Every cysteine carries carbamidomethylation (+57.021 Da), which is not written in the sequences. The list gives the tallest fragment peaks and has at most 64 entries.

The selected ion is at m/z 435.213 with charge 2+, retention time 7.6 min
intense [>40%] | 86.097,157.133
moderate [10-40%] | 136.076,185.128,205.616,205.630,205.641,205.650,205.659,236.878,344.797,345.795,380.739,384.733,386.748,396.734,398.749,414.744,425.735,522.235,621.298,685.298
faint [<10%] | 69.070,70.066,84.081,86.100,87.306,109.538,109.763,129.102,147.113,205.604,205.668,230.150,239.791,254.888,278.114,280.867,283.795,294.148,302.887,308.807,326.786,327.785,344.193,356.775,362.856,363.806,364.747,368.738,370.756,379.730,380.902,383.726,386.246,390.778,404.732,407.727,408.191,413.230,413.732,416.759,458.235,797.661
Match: AIYNNM(ox)K (near certain, 99%)
Theoretical neutral mass: 868.4113 Da | Bonds covered: 5 of 6 | Observed mass: 868.411 Da | Residues whose order the peaks leave open: A1-I2
Fragment annotation: Imm-K-NH3 at 84.081, Imm-L/I at 86.097, y_1-H2O at 129.102, Imm-Y at 136.076, y_1 at 147.113, a_2 at 157.133, b_2 at 185.128, y_2-CH4SO at 230.150, y_2 at 294.148, y_3-CH4SO at 344.193, y_3 at 408.191, y_4-CH4SO at 458.235, y_4 at 522.235, y_5-CH4SO at 621.298, y_5 at 685.298

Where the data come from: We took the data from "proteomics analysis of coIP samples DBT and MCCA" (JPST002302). The sample was sourced from Mus musculus. The sample: treatment: IgG control pull-down. The digesting enzyme was trypsin. Measured on Q Exactive (HCD).